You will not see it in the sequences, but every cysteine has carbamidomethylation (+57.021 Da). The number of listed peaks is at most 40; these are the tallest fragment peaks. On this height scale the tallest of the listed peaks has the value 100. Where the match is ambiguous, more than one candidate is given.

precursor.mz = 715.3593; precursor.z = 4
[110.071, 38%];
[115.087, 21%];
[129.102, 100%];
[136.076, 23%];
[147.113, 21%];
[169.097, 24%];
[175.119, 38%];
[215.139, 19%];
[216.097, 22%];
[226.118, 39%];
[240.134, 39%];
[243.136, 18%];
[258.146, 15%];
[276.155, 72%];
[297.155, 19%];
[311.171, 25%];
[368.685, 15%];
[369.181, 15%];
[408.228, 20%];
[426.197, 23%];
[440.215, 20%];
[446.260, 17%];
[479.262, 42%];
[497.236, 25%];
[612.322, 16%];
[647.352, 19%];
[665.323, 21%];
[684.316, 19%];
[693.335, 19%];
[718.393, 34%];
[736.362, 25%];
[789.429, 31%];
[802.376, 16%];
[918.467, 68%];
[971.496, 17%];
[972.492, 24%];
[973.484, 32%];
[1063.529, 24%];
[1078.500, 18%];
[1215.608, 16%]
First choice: APAPAAPAAAEPQAEAPAAAASSEQSVAVKE
How sure: high
Formula: C122H196N34O45
Error: -0.4 ppm
Share of listed intensity explained: 48%
Bond coverage: 11 of 30
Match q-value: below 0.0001
Taxon: Mus musculus
Precursor neutral mass: 2857.408 Da
Order not fixed by the main ion series: A1-P2, P4-A5, P7-A8, P12-A21, S22-V27, A28-V29, K30-E31
Explained peaks:
| m/z | ion |
|---|---|
| 169.097 | b2 |
| 240.134 | b3 |
| 258.146 | y2-18 |
| 276.155 | y2 |
| 297.155 | int(PQA) |
| 311.171 | int(APAA) |
| 408.228 | b5 |
| 426.197 | int(AEPQ) |
| 440.215 | int(PAAAE) |
| 446.260 | y4 |
| 479.262 | b6 |
| 497.236 | int(PQAEA) |
| 647.352 | b8 |
| 665.323 | y14-18^2+ |
| 718.393 | b9 |
| 789.429 | b10 |
| 918.467 | b11 |
| 1063.529 | y10 |

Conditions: The sample under study is from Mus musculus. Digestion of the proteins employed trypsin. Mass spectrometer Orbitrap Exploris 480, fragmentation HCD.